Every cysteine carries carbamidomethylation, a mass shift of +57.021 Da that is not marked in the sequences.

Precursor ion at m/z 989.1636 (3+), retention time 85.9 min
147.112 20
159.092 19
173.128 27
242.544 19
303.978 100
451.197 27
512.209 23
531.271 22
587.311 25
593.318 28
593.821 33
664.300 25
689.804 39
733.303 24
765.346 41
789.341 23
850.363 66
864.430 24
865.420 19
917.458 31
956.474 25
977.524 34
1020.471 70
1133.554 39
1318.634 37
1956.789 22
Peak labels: y3 (451.197) | b5 (512.209) | b12-H2O++ (587.311) | y5 (664.300) | b8 (765.346) | y7 (850.363) | b9 (864.430) | y9-CH4SO (956.474) | b10 (977.524) | y9 (1020.471) | y10 (1133.554) | y12 (1318.634)
Candidates:
#1 SHGTEPGVVLTLGQGDVGQLGLGENVM[+15.9949]ER | 0.90
Mods: oxidation on M27
Theoretical neutral mass: 2964.4611 Da
Share of listed intensity explained: 51%
Protein match: Regulator of chromosome condensation (RCC1, A0A3Q1LX10)
Location: 65-93
Taxon: Bos taurus
Residues the ladder does not order: S1-E5, P6-V8, T11-V17, G18-Q19, G21-L22, G23-E24, N25-V26, M27-R29

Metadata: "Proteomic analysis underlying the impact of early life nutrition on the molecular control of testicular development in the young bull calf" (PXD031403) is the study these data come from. Species of origin: Bos taurus. Sample conditions: material: testes parenchyma. Proteolysis was carried out with trypsin. The peptide ions were fragmented by HCD; the mass spectrometer was Q Exactive.